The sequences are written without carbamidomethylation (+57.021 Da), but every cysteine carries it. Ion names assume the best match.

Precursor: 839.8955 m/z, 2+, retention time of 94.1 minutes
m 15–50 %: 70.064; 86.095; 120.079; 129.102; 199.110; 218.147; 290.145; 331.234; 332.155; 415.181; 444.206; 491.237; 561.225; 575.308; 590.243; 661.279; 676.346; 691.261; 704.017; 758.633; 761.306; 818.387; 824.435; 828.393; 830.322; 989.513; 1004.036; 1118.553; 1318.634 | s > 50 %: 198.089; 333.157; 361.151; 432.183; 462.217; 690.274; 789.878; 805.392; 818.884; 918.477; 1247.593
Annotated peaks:
- 70.064: imm(P)
- 86.095: imm(L/I)
- 129.102: y1-H2O
- 198.089: b2
- 218.147: y2
- 333.157: a3
- 361.151: b3
- 432.183: b4
- 444.206: y4-H2O
- 462.217: y4
- 561.225: b5
- 575.308: y5
- 590.243: PYAEE internal
- 661.279: PYAEEA internal
- 676.346: y6
- 690.274: b6
- 761.306: b7
- 789.878: y14^2
- 805.392: y7
- 918.477: y8
- 989.513: y9
- 1118.553: y10
- 1247.593: y11
- 1318.634: y12
Proposed sequence: [+43.0058]-GPYAEEAIETLEDAK
Confidence in the match: high
Elemental formula: C72H111N17O29 | Precursor mass error: +1.8 ppm | Protein: HEAT repeat domain-containing protein (HFX_1018, I3R3C6) | Precursor neutral mass: 1677.776 Da | Residues the ladder does not order: E12-D13, A14-K15

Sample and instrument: Source species: Haloferax mediterranei ATCC 33500. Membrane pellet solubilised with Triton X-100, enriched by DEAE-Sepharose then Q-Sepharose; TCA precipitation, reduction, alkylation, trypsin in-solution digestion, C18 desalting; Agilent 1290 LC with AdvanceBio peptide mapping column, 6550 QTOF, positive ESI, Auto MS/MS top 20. Experimental condition: strain: R-4 (ATCC 33500); material: membrane fraction (detergent micelles); genotype: wild type; treatment: anaerobic with 50 mM nitrate (denitrifying); time: 6 days anaerobic incubation; medium: 20% salt water with 0.5% yeast extract; extract: Triton X-100 solubilised membrane proteins; method: reversed-phase peptide LC, positive ESI QTOF, Auto MS/MS. The peptides come from proteins digested with trypsin. Fragmented using CID.